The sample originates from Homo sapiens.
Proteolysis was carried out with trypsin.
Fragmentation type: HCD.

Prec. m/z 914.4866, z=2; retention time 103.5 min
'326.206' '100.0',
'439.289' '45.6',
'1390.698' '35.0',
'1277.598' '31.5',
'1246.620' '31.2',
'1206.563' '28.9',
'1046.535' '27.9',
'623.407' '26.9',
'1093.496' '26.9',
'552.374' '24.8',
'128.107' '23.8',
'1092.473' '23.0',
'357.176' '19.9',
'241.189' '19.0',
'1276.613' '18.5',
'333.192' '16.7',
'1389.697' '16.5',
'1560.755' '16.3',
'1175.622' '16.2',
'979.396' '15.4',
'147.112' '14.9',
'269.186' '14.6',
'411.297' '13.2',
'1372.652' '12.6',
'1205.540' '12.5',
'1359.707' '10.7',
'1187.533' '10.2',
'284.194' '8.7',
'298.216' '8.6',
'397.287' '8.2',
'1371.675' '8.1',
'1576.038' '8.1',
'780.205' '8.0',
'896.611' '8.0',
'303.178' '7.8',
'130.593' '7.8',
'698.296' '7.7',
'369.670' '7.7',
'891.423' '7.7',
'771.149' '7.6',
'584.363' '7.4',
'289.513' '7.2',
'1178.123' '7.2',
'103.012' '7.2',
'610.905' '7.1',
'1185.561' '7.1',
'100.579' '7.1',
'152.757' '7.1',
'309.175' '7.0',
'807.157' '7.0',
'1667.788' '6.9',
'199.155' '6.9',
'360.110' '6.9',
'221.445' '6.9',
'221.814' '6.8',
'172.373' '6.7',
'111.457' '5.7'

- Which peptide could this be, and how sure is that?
  [+42.0106]-ILGILALIDEGETDWK
ID confidence: very high

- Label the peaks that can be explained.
  326.206: b3; 439.289: b4; 623.407: b6; 552.374: b5; 128.107: a1; 1092.473: y9; 241.189: a2; 1276.613: y11; 333.192: y2; 1389.697: y12; 979.396: y8; 147.112: y1; 269.186: b2; 411.297: a4; 1372.652: y12-17; 284.194: internal LGI; 298.216: a3; 1371.675: y12-18

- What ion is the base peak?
  m/z 326.206 = b3; the first 3 residues (ILG), charge 1+.

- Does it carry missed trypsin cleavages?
  Zero.

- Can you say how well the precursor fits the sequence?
  m/z calculated: 914.4906. Resulting error: -4.3 ppm.